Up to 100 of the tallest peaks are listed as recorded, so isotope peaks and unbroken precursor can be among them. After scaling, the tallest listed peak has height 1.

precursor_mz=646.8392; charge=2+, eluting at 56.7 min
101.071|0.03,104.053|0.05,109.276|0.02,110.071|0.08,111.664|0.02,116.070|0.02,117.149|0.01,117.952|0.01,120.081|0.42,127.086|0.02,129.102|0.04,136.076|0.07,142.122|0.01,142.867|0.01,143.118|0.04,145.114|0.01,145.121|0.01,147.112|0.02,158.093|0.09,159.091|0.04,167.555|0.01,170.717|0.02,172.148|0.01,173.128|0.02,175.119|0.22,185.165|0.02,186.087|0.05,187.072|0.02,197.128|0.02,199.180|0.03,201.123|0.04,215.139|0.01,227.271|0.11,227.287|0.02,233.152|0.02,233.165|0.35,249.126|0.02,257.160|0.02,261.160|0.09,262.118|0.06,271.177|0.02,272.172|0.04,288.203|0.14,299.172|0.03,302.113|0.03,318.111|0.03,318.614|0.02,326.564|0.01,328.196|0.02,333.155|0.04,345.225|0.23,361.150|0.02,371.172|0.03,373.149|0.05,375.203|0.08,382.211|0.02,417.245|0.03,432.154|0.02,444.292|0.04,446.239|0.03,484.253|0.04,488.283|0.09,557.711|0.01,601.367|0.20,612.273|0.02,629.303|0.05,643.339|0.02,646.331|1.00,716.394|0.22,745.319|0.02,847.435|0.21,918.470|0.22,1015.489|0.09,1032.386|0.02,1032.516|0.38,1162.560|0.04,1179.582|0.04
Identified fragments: 175.119 (y1 +R); 288.203 (y2 +I); 417.245 (y3 +E); 488.283 (y4 +A); 601.367 (y5 +I); 716.394 (y6 +D); 847.435 (y7 +M); 918.470 (y8 +A); 1032.516 (y9 +N); 1179.582 (y10 +F); 261.160 (b2 +LF); 375.203 (b3 +N); 446.239 (b4 +A); 158.093 (y1-NH3); 271.177 (y2-NH3); 1015.489 (y9-NH3); 1162.560 (y10-NH3); 233.165 (a2); 186.087 (NA internal); 262.118 (FN internal); 318.111 (AMD internal); 333.155 (FNA internal); 432.154 (NAMD internal); 104.053 (immonium M); 120.081 (immonium F)
First choice: LFNAMDIAEIR
Confidence: 0.99
Modified residues: none
Formula: C57H93N15O17S
Precursor mass error: +3.4 ppm
Precursor neutral mass: 1291.664 Da
Order not shown by the fragments: none

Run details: Digestion enzyme: trypsin. Fragmentation | HCD.